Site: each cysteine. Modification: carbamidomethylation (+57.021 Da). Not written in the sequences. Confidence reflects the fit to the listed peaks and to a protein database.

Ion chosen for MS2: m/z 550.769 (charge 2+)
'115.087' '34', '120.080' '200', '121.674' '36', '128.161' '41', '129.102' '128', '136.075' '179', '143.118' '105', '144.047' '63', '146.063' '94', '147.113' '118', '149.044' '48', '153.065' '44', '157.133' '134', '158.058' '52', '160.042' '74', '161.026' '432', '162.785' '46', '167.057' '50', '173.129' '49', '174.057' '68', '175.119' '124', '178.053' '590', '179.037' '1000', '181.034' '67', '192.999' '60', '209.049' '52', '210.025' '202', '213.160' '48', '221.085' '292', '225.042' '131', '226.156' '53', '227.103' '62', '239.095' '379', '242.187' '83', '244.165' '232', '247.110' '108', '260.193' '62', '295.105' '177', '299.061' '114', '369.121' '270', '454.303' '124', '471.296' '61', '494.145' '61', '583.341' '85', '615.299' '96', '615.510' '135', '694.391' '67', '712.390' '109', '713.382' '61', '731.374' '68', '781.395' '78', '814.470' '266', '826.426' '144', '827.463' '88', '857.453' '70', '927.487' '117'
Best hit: [Acetyl]-MTNEEPLPK (0.99)
Modified residues: acetylation on the N-terminus; Backbone bonds with an ion: 7 of 8; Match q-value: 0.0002; Order not shown by the fragments: P6-L7
Peak annotations:
y1-H2O+: 129.102
a1+: 146.063
y1+: 147.113
b1+: 174.057
y2-H2O+: 226.156
y2+: 244.165
a2+: 247.110
y4+: 454.303
y5+: 583.341
y6+: 712.390
y7+: 826.426
y8+: 927.487

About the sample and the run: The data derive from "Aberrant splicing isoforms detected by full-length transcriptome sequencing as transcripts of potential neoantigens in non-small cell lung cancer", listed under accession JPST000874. Sample source (organism): Homo sapiens. The sample: material: cultured cells; health: non-small cell lung cancer; strain: VMRC-LCD; extract: tryptic peptides, SCX-StageTip fractionated. Protease: trypsin. Acquired on Orbitrap Fusion Lumos.